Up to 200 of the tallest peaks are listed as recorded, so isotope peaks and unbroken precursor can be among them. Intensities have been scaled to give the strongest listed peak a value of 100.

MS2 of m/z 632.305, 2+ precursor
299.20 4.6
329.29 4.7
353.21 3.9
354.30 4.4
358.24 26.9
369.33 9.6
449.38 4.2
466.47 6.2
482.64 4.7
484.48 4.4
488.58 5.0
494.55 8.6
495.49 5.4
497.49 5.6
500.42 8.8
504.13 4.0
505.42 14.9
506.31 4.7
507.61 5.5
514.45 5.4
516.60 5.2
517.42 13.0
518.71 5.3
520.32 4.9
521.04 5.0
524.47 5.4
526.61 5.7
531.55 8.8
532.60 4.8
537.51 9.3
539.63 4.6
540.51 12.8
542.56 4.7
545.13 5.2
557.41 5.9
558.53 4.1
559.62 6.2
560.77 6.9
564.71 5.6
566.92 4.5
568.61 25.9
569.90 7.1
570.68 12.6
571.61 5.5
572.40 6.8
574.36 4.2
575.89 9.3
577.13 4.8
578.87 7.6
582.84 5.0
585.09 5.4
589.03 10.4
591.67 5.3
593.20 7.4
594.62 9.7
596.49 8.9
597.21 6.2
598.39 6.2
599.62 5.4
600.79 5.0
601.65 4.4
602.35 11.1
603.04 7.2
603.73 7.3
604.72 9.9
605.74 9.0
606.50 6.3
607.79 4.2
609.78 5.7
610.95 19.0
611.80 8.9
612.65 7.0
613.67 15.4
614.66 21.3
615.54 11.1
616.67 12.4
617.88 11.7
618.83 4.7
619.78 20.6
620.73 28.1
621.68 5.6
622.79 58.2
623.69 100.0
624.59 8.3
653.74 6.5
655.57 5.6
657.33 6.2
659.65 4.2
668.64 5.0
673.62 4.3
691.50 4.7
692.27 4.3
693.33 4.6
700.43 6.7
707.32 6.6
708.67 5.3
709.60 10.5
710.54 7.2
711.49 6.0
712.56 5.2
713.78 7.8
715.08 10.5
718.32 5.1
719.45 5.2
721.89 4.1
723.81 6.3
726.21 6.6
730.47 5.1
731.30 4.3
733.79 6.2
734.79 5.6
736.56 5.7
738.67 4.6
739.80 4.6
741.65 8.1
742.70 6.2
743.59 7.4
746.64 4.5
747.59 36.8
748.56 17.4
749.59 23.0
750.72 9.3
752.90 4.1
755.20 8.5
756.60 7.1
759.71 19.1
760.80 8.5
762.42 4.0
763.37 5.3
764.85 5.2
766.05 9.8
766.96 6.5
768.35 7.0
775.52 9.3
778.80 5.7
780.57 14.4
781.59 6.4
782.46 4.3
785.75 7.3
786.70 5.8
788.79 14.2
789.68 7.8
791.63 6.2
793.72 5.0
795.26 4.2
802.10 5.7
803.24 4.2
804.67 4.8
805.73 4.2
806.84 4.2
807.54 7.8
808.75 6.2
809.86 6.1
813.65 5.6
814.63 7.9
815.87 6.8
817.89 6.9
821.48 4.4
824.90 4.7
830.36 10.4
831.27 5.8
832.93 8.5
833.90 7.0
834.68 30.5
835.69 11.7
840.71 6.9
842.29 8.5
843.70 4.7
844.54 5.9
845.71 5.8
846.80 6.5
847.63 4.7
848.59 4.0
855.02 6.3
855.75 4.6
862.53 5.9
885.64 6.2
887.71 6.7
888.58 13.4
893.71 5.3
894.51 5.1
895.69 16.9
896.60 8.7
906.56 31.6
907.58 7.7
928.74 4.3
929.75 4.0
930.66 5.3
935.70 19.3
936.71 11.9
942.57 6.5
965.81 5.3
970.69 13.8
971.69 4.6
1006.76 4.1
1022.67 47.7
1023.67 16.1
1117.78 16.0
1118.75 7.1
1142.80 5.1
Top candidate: GAISWDEFPNK (near certain)
PTMs: none
Share of listed intensity explained: 23%
Bonds covered: 7 of 10
Species: Selaginella moellendorffii
Observed mass: 1262.595 Da
Assignments:
329.29,b4
358.24,y3
505.42,y4
506.31,y4 isotope
568.61,y9^2+
623.69,precursor-H2O^2+
749.59,y6
750.72,y6 isotope
759.71,b7
760.80,b7 isotope
888.58,b8-H2O
906.56,b8
907.58,b8 isotope
935.70,y7
936.71,y7 isotope
1022.67,y8
1023.67,y8 isotope
1117.78,b10

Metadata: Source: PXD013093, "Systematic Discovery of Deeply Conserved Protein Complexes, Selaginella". Organism: Selaginella moellendorffii. Conditions of this sample: run type: fraction series; material: green tissue; extract: native protein extract, size exclusion chromatography; fraction: SEC fraction 23. The enzyme used for digestion was trypsin. The instrument in this experiment was Orbitrap Fusion Lumos. Expect fragment mass errors of up to 0.5 m/z.